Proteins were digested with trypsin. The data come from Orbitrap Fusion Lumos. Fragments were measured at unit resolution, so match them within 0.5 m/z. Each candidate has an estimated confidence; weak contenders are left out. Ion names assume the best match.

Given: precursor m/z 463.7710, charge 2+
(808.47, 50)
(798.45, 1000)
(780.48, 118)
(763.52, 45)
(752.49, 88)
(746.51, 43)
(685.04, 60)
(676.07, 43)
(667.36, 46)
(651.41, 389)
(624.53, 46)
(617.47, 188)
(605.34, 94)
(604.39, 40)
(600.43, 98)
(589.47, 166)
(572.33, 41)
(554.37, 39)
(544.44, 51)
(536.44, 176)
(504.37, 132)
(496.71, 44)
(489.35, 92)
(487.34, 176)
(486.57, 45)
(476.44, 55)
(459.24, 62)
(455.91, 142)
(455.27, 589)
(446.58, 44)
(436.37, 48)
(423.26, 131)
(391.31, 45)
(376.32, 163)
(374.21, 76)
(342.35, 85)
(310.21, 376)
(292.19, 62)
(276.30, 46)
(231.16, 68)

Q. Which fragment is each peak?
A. y2 +YK = 310.21, y3 +I = 423.26, y4 +L = 536.44, y5 +D = 651.41, y6 +F = 798.45, b2 +KF = 276.30, b3 +D = 391.31, b4 +L = 504.37, b5 +I = 617.47, b6 +Y = 780.48, y2-H2O = 292.19, b3-NH3 = 374.21, b4-NH3 = 487.34, b5-NH3 = 600.43, b6-NH3 = 763.52, a6 = 752.49

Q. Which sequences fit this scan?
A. KFDLIYK
Probability correct: 99%

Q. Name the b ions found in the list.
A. b2, b3, b4, b5 and b6.

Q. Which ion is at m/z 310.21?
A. The annotation at m/z 310.21 is y2, which stands for the last 2 residues (YK), charge 1+.

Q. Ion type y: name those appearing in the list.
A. y2, y3, y4, y5 and y6.